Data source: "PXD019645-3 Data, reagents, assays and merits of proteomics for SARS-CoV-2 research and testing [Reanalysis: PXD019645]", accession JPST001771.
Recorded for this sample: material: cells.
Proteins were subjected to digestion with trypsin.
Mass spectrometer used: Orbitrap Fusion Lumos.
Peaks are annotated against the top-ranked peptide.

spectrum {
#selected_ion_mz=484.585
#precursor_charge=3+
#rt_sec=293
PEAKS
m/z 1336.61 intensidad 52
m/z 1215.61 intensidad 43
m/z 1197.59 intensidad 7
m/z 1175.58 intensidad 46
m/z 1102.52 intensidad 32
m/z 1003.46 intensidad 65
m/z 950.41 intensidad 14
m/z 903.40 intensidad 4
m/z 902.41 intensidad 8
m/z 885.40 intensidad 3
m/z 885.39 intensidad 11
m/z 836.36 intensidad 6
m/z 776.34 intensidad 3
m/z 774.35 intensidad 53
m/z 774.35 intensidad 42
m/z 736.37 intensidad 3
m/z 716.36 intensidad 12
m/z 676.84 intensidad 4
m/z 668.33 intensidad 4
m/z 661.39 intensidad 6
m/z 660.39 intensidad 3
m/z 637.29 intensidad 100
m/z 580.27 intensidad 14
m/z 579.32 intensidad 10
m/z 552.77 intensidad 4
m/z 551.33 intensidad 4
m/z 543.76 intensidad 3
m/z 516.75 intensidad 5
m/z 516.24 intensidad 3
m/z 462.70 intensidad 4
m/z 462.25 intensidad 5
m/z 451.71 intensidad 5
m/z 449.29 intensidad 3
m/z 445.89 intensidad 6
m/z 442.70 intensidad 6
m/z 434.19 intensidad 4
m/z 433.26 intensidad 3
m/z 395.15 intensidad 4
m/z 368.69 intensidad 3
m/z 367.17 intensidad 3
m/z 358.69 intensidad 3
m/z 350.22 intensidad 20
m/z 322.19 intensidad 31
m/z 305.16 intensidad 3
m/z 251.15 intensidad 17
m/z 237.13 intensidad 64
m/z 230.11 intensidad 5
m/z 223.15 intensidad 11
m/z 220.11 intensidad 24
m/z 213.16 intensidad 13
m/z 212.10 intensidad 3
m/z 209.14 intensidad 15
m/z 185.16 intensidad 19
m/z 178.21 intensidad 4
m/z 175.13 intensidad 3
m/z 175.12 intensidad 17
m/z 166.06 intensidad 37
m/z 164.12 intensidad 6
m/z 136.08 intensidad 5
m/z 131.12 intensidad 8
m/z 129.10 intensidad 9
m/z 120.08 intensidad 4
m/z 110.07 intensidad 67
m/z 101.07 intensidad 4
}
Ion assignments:
y1	175.12
y2	322.19
y4	580.27
y5	637.29
y6	774.35
y7	902.41
y7^2+	451.71
y8	1003.46
y9	1102.52
y10	1215.61
y11^2+	676.84
b2	237.13
b3	350.22
b4	449.29
y2-NH3	305.16
y7-NH3	885.39
y7-H2O^2+	442.70
y10-H2O	1197.59
y11-NH3^2+	668.33
a2	209.14
int LV-CO	185.16
int TQ-H2O	212.10
int LV	213.16
int HL-CO	223.15
int TQ	230.11
int HL	251.15
int TQH	367.17
imm. Q	101.07
imm. H	110.07
imm. F	120.08
Rank 1: VHLVTQHGEEFR, 99%
Modifications: none; Matched intensity: 65%; Cleavages seen: 10 of 11; Precursor neutral mass: 1450.733 Da; Order taken from the database: none